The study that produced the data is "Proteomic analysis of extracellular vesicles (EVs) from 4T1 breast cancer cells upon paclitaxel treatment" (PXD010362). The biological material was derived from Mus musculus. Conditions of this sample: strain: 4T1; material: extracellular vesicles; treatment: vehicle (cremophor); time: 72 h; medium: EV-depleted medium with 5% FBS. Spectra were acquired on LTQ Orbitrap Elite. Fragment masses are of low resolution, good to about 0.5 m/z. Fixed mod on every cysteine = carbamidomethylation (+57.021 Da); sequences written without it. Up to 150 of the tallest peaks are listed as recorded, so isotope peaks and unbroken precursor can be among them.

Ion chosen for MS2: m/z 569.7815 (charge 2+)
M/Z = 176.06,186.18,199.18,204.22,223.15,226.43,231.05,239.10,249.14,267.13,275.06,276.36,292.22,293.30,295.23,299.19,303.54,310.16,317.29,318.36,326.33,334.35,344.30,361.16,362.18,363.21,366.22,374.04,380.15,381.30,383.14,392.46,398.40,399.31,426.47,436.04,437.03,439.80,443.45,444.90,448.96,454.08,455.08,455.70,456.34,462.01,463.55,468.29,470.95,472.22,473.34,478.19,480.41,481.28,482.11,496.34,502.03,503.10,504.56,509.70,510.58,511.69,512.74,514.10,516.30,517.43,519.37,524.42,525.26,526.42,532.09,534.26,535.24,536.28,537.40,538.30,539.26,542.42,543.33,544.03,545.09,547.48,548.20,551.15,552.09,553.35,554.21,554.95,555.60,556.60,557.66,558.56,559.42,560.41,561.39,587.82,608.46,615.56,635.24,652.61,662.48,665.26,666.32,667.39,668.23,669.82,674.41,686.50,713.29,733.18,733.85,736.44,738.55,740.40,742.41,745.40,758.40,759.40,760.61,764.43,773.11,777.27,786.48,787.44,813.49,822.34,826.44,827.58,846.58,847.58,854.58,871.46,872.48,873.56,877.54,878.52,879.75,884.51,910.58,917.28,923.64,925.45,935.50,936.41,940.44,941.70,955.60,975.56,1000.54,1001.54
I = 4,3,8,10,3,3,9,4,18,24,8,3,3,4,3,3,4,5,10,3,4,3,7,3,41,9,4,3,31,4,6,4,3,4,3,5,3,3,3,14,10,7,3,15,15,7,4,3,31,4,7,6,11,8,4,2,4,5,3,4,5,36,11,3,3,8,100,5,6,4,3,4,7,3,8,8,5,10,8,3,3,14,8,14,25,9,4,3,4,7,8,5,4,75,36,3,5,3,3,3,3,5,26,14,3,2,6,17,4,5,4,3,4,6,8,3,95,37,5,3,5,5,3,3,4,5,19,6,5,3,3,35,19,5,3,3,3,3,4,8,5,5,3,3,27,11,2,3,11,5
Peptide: TPNCVSYLGK
Conf.: 0.99
Mods: only the fixed ones
Formula: C49H79N13O16S
Calculated mass: 1137.5488 Da
Mass error: -0.3 ppm
Matched intensity: 27%
Backbone bonds with an ion: 7 of 9
Protein match: Lymphocyte antigen 75 (Ly75, Q60767)
Position in protein: 459-468
Taxon: Mus musculus
Neutral mass: 1137.548 Da
Explained peaks:
ion	m/z
y2+	204.22
y3+	317.29
y4+	480.41
y6+	666.32
y7+	826.44
y8+	940.44
y8++	470.95
y9++	519.37
b2+	199.18
b7+	822.34
b8+	935.50
b3-H2O+	295.23
b4-NH3+	456.34
b8-H2O+	917.28
precursor-H2O++	560.41
y6+ isotope	667.39
y7+ isotope	827.58